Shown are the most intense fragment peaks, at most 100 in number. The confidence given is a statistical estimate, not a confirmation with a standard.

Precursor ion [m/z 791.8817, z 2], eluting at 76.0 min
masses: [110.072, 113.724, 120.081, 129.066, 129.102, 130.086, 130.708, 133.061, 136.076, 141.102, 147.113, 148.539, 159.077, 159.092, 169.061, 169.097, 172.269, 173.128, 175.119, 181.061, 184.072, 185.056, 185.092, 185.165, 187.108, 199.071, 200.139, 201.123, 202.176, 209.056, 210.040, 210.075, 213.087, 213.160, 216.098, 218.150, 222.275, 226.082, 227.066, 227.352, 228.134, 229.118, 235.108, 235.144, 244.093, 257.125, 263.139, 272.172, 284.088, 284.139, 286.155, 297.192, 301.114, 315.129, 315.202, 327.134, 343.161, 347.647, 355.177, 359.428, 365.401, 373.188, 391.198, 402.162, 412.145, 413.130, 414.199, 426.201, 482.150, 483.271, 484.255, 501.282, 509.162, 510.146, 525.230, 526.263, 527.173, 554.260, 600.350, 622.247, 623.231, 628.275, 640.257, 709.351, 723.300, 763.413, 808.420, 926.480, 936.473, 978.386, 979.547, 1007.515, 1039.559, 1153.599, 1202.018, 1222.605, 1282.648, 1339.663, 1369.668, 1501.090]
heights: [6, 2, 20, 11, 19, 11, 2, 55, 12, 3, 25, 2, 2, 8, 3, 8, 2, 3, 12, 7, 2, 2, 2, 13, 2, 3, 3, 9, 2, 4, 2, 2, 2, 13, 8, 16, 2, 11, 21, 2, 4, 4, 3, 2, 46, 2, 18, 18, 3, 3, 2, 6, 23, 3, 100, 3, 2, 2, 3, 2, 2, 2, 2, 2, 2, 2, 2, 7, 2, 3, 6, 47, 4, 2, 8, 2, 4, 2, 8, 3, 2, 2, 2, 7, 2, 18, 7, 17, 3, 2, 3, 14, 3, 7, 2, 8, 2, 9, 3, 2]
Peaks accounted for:
147.11  y1
218.15  y2
315.20  y3
501.28  y4
600.35  y5
763.41  y6
926.48  y7
1039.56  y8
1153.60  y9
1282.65  y10
1339.66  y11
244.09  b2
301.11  b3
129.10  y1-H2O
130.09  y1-NH3
200.14  y2-H2O
201.12  y2-NH3
297.19  y3-H2O
483.27  y4-H2O
484.26  y4-NH3
226.08  b2-H2O
227.07  b2-NH3
284.09  b3-NH3
412.15  b4-H2O
413.13  b4-NH3
527.17  b5-NH3
640.26  b6-NH3
216.10  a2
141.10  PA-CO internal
169.10  PA internal
228.13  NL internal
235.14  YV-CO internal
263.14  YV internal
284.14  WP internal
286.16  VW internal
315.13  QGE internal
327.13  YY internal
355.18  WPA internal
391.20  NLY internal
414.20  GENL internal
426.20  YYV internal
554.26  NLYY internal
136.08  immonium Y
159.09  immonium W
First choice: DQGENLYYVWPAK (confidence 99%)
Modified residues: none | Precursor mass error: +1.6 ppm | Matched intensity: 64% | Precursor neutral mass: 1581.749 Da

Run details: Proteins were digested with trypsin. The peptides were measured on Q Exactive.